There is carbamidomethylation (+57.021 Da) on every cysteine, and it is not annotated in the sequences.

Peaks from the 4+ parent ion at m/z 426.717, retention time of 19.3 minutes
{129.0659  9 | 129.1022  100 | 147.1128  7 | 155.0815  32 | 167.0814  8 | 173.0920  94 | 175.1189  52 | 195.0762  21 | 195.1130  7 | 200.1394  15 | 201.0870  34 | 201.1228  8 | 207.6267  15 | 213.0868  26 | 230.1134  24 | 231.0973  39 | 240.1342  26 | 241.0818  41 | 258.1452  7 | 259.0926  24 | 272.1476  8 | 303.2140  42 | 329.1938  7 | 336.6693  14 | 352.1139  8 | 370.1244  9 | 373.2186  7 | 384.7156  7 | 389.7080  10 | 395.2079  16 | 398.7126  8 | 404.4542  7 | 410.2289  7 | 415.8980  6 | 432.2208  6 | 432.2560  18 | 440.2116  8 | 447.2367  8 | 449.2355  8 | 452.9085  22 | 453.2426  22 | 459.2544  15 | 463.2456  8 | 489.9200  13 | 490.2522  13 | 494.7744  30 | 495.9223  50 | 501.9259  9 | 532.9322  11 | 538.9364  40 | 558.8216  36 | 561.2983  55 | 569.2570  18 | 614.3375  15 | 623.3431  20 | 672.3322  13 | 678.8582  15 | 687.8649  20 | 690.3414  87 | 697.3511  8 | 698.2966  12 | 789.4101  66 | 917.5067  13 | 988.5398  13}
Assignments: 175.12 -> y1, 303.21 -> y2, 432.26 -> y3, 561.30 -> y4, 690.34 -> y5, 789.41 -> y6, 395.21 -> y6^2+, 917.51 -> y7, 459.25 -> y7^2+, 988.54 -> y8, 494.77 -> y8^2+, 558.82 -> y9^2+, 623.34 -> y10^2+, 415.90 -> y10^3+, 687.86 -> y11^2+, 501.93 -> y12^3+, 201.09 -> b2, 272.15 -> y4-H2O^2+, 672.33 -> y5-H2O, 336.67 -> y5-H2O^2+, 614.34 -> y10-H2O^2+, 678.86 -> y11-H2O^2+, 698.30 -> b6-H2O, 173.09 -> a2, 200.14 -> internal KA, 231.10 -> internal EE-CO, 240.13 -> internal EK-H2O, 241.08 -> internal EE-H2O, 258.15 -> internal EK, 259.09 -> internal EE
Assignment: AEEEEKAKVEEQ(deam)KR (0.99)
Modifications: deamidation on Q12 | Chemical formula: C70H118N20O29 | Monoisotopic mass: 1702.8374 Da | Matched intensity: 60% | Order not fixed by the main ion series: A1-E2

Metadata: Organism(s): Homo sapiens. Sample conditions: clinical group: histologically normal; time: adult; material: gallbladder; extract: basic reversed-phase peptide fractionation; method: basic reversed-phase fractionation, LTQ Orbitrap Elite; fraction: 07. For digestion, trypsin was used. Precursor fragmentation: HCD.